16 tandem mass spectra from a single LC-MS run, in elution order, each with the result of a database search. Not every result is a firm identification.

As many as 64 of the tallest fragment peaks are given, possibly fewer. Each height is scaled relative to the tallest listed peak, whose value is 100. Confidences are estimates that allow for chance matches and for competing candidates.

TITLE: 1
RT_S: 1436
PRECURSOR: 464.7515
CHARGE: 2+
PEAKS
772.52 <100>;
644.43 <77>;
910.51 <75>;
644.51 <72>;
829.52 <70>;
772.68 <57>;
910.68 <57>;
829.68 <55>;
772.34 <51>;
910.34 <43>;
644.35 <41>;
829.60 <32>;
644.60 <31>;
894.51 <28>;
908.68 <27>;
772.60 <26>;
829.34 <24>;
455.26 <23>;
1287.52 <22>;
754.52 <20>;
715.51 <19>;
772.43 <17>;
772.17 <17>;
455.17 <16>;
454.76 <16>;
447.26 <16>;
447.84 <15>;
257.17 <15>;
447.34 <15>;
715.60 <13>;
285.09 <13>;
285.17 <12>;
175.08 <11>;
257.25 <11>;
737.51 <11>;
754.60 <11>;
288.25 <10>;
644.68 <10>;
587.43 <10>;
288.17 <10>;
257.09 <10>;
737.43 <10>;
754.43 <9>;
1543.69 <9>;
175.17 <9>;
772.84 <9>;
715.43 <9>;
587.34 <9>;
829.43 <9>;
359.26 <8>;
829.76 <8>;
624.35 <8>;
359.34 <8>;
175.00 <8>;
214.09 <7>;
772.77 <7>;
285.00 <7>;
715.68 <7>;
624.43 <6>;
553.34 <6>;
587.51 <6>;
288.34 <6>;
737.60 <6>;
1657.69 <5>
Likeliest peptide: VGGAGNNAIR
P(correct): 90%
Bond coverage: 8 of 9
Neutral mass: 927.488 Da
Specificity: one end was not made by the enzyme
Fragment ions: 175.08 [y1] | 214.09 [b3] | 257.17 [a4] | 285.09 [b4] | 288.25 [y2] | 359.26 [y3] | 553.34 [b7-NH3] | 587.43 [y5] | 624.35 [b8-NH3] | 644.43 [y6] | 715.51 [y7] | 737.51 [b9-NH3] | 754.52 [b9] | 772.52 [y8] | 829.52 [y9]

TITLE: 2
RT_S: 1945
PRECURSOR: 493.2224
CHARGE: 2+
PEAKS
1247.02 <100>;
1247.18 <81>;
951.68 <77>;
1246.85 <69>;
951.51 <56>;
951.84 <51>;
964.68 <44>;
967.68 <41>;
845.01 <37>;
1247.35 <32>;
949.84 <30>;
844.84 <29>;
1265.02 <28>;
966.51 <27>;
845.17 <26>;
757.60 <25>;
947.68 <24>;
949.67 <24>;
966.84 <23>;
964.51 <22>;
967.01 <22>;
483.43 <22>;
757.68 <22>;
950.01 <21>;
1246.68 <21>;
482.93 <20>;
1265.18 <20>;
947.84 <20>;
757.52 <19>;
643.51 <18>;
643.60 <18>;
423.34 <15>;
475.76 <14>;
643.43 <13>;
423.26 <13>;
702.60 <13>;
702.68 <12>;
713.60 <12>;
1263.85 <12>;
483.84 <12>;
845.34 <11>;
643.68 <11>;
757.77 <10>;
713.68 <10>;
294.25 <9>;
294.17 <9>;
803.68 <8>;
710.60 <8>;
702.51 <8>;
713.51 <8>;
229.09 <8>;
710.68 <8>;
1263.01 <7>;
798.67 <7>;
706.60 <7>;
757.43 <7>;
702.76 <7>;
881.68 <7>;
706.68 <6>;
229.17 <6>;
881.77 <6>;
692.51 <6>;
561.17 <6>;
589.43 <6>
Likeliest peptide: NNNGYEFK
P(correct): 30%
Neutral mass: 984.430 Da
Fragment ions: 229.09 [b2] | 294.25 [y2] | 423.34 [y3] | 643.51 [y5] | 757.60 [y6]

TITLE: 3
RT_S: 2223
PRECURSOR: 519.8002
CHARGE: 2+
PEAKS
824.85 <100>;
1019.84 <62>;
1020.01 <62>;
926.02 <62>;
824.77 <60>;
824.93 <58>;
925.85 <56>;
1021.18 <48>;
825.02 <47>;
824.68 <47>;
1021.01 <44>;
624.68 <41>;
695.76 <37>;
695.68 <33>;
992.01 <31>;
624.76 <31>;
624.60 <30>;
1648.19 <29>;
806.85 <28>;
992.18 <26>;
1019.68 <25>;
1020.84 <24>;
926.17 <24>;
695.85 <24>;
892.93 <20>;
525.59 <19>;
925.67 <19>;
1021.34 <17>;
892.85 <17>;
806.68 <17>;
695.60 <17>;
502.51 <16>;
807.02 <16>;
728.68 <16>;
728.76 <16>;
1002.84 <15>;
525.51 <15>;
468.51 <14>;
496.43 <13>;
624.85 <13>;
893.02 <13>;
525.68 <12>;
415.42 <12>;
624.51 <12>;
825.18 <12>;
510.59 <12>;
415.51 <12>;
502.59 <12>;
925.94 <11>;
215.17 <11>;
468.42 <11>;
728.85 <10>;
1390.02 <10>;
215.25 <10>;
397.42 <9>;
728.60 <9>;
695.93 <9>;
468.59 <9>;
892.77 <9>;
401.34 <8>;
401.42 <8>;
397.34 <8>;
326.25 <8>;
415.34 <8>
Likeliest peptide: ITEAVGAIHK
P(correct): 90%
Bond coverage: 7 of 9
Neutral mass: 1037.586 Da
Specificity: one end was not made by the enzyme
Fragment ions: 215.25 [b2] | 326.25 [b3-H2O] | 397.42 [y3 or b4-H2O] | 415.42 [b4] | 468.51 [y4] | 525.59 [y5] | 624.68 [y6] | 695.76 [y7] | 806.85 [y8-H2O] | 824.85 [y8] | 892.93 [b9] | 925.85 [y9]

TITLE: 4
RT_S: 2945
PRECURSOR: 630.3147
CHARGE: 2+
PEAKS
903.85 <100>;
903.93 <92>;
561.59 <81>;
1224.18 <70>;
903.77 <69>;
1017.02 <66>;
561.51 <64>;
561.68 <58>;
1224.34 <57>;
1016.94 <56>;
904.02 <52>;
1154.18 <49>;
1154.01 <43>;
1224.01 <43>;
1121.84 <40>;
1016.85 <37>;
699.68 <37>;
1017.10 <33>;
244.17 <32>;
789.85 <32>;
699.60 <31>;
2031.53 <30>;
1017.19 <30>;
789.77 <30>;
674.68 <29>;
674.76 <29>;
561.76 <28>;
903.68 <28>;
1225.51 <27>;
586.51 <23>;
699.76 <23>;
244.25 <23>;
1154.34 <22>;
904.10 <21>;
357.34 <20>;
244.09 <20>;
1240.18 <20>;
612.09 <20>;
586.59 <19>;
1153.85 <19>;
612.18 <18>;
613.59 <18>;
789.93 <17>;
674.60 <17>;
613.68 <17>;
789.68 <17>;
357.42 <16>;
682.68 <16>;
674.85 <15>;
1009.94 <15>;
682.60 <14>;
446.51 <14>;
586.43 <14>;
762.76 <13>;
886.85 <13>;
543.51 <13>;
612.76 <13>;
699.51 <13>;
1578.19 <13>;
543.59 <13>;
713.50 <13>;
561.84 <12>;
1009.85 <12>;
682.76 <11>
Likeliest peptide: DQINDLN[Deamidated]GTIR
P(correct): 80%
Neutral mass: 1258.615 Da
Fragment ions: 244.17 [b2] | 357.34 [b3] | 446.51 [y4] | 543.59 [y5-H2O] | 561.59 [y5] | 586.51 [b5] | 674.68 [y6] | 682.68 [b6-NH3] | 699.68 [b6] | 789.85 [y7] | 886.85 [y8-NH3] | 903.85 [y8] | 1017.02 [y9]

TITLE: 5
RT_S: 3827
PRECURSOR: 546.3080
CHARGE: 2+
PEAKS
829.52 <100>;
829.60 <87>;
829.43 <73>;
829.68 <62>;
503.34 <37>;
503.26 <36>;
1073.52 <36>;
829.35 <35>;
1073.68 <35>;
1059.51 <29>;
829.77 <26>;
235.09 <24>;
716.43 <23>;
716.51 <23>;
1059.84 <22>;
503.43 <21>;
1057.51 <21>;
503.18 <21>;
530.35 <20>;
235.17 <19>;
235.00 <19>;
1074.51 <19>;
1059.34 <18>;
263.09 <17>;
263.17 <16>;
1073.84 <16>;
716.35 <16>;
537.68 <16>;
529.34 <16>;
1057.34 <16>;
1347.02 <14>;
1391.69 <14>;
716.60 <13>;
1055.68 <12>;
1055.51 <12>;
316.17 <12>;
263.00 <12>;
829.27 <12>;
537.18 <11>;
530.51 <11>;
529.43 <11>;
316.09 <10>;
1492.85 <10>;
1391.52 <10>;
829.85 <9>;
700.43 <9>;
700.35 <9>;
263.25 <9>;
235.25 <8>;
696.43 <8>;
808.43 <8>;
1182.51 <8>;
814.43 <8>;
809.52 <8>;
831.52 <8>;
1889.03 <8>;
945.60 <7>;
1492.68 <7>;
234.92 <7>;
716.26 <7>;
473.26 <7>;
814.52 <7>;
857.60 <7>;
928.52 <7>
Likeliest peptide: YVLNEVLNK
P(correct): 90%
Bond coverage: 4 of 8
Neutral mass: 1090.601 Da
Specificity: one end was not made by the enzyme
Fragment ions: 235.09 [a2] | 263.09 [b2] | 537.68 [parent-H2O^2] | 700.43 [b6-H2O] | 716.43 [y6] | 814.43 [b7-NH3] | 829.52 [y7] | 831.52 [b7] | 945.60 [b8]

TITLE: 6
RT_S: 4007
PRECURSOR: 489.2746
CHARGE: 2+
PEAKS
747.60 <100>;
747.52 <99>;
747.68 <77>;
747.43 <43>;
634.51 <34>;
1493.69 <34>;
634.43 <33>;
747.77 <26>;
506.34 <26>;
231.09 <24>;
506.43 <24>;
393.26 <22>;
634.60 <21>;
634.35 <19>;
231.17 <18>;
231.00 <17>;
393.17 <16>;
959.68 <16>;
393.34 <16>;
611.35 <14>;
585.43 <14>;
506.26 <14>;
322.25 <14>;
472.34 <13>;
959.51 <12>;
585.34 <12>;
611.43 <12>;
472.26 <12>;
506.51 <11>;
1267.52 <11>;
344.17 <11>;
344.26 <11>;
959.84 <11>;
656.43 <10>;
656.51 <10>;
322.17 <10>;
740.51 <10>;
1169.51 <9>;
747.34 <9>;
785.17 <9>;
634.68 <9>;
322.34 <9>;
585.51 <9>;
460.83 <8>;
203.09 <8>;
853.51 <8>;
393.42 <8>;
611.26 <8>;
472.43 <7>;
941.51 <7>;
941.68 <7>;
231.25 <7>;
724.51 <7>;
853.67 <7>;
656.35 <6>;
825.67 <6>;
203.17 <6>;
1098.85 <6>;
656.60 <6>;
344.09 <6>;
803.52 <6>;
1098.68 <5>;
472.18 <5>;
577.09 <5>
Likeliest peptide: TELQLAFR
P(correct): 90%
Bond coverage: 6 of 7
Neutral mass: 976.535 Da
Specificity: one end was not made by the enzyme
Fragment ions: 203.09 [a2] | 231.09 [b2] | 322.25 [y2] | 344.17 [b3] | 393.26 [y3] | 472.34 [b4] | 506.34 [y4] | 585.43 [b5] | 634.51 [y5] | 656.43 [b6] | 747.60 [y6] | 803.52 [b7]

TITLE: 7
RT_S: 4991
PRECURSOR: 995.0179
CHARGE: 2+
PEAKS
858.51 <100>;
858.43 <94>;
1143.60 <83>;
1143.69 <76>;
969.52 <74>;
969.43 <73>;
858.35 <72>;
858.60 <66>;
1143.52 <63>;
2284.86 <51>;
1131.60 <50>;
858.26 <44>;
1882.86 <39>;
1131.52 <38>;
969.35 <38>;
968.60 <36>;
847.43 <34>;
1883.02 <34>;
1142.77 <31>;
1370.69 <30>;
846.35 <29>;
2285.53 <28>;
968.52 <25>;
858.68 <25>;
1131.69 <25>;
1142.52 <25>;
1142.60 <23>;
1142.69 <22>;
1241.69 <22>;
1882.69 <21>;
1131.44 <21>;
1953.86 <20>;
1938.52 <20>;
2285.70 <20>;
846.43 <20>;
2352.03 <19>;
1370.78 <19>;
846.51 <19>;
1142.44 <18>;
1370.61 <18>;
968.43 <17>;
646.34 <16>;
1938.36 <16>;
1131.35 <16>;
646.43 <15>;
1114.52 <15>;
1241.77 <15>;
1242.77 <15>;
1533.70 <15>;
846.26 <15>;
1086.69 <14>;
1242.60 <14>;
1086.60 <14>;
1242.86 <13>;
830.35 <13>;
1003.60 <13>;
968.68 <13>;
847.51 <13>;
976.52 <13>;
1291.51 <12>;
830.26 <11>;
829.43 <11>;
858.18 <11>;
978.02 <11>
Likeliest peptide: NLDLYQ[Deamidated]VGVQPDGTVITR
P(correct): 65%
Close rivals: NLDLYQVGVQ[Deamidated]PDGTVITR (prob. 10%)
Neutral mass: 1988.021 Da
Fragment ions for the leading candidate: 646.34 [y6] | 829.43 [b7-H2O] | 830.35 [b7-NH3] | 847.43 [b7] | 858.51 [y8] | 968.52 [y9-H2O] | 1003.60 [b9] | 1114.52 [b10-NH3] | 1131.60 [b10] | 1142.77 [y11] | 1241.69 [y12] | 1370.69 [y13] | 1533.70 [y14]

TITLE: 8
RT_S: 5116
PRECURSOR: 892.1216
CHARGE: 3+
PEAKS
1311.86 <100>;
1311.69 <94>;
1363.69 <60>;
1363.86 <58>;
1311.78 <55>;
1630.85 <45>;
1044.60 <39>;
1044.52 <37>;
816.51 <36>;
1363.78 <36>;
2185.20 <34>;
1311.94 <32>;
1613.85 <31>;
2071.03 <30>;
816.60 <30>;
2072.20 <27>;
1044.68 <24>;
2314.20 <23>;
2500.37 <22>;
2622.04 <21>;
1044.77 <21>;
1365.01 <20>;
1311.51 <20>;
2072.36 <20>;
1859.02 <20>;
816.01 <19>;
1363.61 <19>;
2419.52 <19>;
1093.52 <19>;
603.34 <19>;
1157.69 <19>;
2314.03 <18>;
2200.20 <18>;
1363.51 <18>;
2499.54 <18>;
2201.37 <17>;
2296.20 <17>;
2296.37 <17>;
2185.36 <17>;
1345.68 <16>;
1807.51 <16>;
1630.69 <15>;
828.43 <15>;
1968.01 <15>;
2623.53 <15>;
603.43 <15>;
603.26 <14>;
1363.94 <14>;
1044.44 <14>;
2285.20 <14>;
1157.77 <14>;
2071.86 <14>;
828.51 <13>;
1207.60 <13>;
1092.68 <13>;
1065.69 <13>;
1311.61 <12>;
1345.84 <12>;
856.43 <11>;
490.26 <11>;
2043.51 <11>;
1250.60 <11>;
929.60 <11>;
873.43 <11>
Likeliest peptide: RTQIFSTATDNQPAVDINVLQ[Deamidated]GER
P(correct): 90%
Bond coverage: 7 of 23
Neutral mass: 2673.343 Da
Fragment ions: 490.26 [y4] | 603.34 [y5] | 816.01 [b15^2] | 816.51 [y7] | 873.43 [b16^2] | 929.60 [y8] | 1044.60 [y9] | 1093.52 [b20^2 or a10] | 1157.69 [b21^2] | 1207.60 [a11] | 1250.60 [b23^2 or y23-H2O^2] | 1311.86 [y12] | 1345.68 [b12-H2O] | 1363.69 [b12] | 1630.85 [b15] | 1859.02 [b17] | 2072.36 [b19] | 2185.20 [b20] | 2296.20 [b21-H2O] | 2314.20 [b21]

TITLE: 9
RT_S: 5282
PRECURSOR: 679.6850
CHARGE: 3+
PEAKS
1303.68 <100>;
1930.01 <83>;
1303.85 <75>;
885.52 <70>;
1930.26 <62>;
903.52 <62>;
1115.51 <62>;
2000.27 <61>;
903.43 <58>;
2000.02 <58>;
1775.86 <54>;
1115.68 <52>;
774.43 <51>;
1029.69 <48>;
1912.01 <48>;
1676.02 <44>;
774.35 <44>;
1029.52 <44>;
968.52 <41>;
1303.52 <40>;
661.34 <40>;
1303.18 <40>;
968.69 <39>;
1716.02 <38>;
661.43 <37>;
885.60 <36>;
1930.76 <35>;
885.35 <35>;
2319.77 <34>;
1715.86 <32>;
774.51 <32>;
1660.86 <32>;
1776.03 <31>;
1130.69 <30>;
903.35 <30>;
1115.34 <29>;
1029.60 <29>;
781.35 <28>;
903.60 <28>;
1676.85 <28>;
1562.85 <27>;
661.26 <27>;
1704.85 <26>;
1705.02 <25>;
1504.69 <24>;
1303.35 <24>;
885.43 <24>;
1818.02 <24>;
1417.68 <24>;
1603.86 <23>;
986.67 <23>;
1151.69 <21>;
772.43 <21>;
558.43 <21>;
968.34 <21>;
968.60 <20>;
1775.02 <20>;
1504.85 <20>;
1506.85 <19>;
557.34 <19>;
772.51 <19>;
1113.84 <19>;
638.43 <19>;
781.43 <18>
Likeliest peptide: no confident match
Neutral mass: 2036.033 Da

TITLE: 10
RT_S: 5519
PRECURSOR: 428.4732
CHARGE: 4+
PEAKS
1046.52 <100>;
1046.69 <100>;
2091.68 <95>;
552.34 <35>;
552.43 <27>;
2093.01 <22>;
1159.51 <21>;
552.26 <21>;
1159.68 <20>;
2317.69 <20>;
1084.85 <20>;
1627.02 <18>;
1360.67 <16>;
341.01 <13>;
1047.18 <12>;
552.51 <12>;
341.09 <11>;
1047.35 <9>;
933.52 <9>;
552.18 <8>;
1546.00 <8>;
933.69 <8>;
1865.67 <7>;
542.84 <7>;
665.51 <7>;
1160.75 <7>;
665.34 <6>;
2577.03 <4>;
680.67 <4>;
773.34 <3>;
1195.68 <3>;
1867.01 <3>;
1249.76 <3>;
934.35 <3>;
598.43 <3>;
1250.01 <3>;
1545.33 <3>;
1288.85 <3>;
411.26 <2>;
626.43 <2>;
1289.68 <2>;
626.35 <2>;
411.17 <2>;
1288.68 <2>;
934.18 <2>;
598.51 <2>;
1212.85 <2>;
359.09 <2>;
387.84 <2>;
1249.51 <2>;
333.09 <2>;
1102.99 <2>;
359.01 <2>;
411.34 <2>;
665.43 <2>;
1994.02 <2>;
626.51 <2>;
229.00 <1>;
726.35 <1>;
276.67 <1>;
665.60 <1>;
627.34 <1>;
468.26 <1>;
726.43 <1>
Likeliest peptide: DHIEHVSDLLEYLK
P(correct): 50%
Neutral mass: 1709.864 Da
Fragment ions: 552.34 [y4] | 665.51 [y5] | 933.52 [b8] | 1046.52 [b9] | 1159.51 [b10] | 1288.85 [b11] | 1289.68 [b11 isotope]

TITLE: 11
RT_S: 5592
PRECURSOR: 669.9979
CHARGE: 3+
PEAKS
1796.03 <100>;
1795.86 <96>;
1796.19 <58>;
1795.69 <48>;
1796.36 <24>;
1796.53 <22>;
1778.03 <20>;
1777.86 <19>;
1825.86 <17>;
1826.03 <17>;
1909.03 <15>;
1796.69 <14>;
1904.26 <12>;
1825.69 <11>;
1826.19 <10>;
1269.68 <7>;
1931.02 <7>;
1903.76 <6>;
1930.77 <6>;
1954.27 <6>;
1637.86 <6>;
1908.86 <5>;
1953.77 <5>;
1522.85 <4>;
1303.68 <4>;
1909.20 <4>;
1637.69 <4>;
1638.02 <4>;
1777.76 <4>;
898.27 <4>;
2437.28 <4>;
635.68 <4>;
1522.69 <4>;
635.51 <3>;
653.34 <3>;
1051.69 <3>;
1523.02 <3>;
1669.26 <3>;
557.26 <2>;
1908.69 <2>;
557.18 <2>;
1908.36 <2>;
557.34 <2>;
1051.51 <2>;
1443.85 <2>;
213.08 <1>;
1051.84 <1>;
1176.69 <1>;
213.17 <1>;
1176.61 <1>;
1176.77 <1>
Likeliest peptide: none found
Neutral mass: 2006.972 Da

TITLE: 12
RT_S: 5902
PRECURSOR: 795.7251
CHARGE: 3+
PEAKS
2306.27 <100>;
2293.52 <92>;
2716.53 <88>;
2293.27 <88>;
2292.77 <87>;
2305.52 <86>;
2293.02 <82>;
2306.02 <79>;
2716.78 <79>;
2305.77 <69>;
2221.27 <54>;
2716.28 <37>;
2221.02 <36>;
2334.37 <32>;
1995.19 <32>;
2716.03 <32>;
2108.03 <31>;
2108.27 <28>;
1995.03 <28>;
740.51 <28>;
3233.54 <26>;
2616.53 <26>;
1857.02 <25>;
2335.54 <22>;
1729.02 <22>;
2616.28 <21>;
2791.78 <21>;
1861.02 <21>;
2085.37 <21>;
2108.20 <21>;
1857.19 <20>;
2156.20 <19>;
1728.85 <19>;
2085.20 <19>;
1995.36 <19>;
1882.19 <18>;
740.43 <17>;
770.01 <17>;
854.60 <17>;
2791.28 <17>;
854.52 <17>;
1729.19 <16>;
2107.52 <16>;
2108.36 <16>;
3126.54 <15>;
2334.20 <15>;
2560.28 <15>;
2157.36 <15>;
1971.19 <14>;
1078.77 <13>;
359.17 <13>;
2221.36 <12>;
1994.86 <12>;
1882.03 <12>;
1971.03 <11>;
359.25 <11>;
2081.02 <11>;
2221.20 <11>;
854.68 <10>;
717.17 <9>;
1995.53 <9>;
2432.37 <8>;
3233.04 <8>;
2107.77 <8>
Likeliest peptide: NDADLQSYFFNEIKPEEVVK
P(correct): 30%
Neutral mass: 2384.153 Da
Fragment ions: 1078.77 [y18^2] | 1729.02 [y14] | 1857.02 [y15] | 2085.20 [y17] | 2156.20 [y18] | 2157.36 [y18 isotope] | 2221.02 [b19-H2O]

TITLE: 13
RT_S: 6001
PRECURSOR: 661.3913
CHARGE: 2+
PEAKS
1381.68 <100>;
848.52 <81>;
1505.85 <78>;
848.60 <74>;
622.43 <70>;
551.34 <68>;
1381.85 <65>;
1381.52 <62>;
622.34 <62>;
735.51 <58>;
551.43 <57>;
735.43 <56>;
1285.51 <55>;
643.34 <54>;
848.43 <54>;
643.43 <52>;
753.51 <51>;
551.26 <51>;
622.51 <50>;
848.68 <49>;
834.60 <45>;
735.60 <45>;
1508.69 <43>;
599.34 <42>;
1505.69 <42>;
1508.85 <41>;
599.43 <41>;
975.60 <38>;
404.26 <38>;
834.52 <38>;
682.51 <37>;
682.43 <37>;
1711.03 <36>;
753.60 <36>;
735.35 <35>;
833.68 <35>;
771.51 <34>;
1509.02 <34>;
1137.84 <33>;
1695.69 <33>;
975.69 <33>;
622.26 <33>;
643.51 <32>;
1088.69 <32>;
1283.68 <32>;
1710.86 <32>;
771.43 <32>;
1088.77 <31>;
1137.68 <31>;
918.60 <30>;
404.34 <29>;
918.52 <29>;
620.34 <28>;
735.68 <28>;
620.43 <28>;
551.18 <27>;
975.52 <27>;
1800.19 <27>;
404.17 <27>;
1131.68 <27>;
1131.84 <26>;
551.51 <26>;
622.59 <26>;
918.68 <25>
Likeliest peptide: TATSLLLAFGISK
P(correct): 90%
Bond coverage: 7 of 12
Neutral mass: 1320.768 Da
Specificity: one end was not made by the enzyme
Fragment ions: 404.26 [y4] | 551.34 [y5] | 622.43 [y6] | 682.51 [b7-H2O] | 735.51 [y7] | 771.51 [b8] | 848.52 [y8] | 918.60 [b9] | 975.60 [b10] | 1088.69 [b11] | 1131.68 [y11-H2O]

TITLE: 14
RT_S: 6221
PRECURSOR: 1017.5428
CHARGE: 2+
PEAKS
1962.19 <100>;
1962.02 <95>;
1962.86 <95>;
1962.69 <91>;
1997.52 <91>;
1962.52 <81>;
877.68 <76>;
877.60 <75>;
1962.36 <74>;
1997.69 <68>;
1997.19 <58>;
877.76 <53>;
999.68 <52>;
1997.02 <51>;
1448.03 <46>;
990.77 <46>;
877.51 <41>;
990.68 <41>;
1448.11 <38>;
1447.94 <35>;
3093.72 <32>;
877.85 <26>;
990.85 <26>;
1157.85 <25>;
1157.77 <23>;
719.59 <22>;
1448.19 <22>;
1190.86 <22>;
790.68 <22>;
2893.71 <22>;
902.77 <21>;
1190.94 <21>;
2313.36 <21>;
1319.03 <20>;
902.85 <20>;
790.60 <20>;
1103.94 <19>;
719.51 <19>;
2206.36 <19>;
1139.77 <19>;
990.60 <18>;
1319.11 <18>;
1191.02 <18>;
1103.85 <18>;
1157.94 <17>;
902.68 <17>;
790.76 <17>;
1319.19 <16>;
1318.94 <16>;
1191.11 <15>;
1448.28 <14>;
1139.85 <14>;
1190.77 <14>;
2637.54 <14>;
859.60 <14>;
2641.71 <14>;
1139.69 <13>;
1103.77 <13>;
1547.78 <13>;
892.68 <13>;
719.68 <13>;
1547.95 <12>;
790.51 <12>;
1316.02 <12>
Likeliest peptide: DSGLTIEQSLISATATIGEK
P(correct): 90%
Bond coverage: 8 of 19
Neutral mass: 2033.071 Da
Specificity: one end was not made by the enzyme
Fragment ions: 719.59 [y7] | 790.68 [y8] | 859.60 [y9-H2O] | 877.68 [y9] | 990.77 [y10] | 1103.94 [y11] | 1139.77 [b11-H2O] | 1157.85 [b11] | 1190.86 [y12] | 1316.02 [b13] | 1319.03 [y13] | 1448.03 [y14]

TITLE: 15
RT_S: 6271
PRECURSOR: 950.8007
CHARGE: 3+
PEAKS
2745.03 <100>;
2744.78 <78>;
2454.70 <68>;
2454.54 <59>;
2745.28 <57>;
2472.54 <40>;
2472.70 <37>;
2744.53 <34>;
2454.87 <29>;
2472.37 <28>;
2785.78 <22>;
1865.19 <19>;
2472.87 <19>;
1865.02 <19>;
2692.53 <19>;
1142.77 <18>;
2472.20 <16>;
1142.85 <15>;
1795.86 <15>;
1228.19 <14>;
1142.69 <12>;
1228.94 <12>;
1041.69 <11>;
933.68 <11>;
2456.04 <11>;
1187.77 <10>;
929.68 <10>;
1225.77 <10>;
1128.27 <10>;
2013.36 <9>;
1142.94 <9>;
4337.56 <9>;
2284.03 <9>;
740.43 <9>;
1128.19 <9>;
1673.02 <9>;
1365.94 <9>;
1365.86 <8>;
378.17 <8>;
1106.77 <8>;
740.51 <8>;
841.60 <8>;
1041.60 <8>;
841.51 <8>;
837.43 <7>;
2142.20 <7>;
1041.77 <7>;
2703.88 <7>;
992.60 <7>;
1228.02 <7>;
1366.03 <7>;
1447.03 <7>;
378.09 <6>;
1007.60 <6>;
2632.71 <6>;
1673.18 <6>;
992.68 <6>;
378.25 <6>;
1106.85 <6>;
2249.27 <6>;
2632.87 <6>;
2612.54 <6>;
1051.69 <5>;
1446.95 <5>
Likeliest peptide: unassigned
Neutral mass: 2849.380 Da

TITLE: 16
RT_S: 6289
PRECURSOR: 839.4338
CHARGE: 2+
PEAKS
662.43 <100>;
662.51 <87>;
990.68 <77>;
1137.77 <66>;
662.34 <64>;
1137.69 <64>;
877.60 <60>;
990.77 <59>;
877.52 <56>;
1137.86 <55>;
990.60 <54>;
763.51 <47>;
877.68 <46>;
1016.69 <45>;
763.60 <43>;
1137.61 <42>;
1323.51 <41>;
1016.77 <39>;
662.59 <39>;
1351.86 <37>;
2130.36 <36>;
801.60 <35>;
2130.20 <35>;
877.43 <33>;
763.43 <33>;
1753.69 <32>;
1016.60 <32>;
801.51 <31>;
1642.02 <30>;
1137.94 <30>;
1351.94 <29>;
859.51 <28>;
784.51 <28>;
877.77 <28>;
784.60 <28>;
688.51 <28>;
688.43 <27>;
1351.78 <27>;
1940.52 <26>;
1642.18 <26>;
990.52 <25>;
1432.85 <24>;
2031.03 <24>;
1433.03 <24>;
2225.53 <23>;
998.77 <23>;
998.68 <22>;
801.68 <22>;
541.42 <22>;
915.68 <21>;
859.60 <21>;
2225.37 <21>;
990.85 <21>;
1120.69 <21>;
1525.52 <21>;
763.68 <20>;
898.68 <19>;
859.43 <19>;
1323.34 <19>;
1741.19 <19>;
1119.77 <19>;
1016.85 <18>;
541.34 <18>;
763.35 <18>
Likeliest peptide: NLVDVFLNTPFEGGR
P(correct): 90%
Bond coverage: 6 of 14
Neutral mass: 1676.853 Da
Specificity: one end was not made by the enzyme
Fragment ions: 541.42 [b5] | 662.43 [y6] | 688.51 [b6] | 763.51 [y7] | 784.51 [b7-NH3] | 801.60 [b7] | 859.51 [y8-H2O] | 877.60 [y8] | 898.68 [b8-NH3] | 915.68 [b8] | 990.68 [y9] | 998.77 [b9-H2O] | 1016.69 [b9] | 1119.77 [y10-H2O] | 1120.69 [y10-NH3] | 1137.77 [y10] | 1351.86 [y12] | 1432.85 [y13-H2O]

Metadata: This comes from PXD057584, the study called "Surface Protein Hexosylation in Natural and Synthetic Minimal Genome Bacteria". Organisms in this study: Mycoplasmoides genitalium G37 and Mycoplasma mycoides subsp. capri str. GM12. The sample: strain: JCVI-Syn3A; material: membrane-enriched cell fraction; genotype: synthetic minimal genome; medium: SP4 medium with 3 mg/mL maltose; time: stationary phase; extract: trypsin/Lys-C digest, C18 cleanup. Digestion: trypsin. Spectrometer: LTQ Orbitrap Velos Pro. Low-resolution MS/MS; allow 0.5 m/z on fragment masses.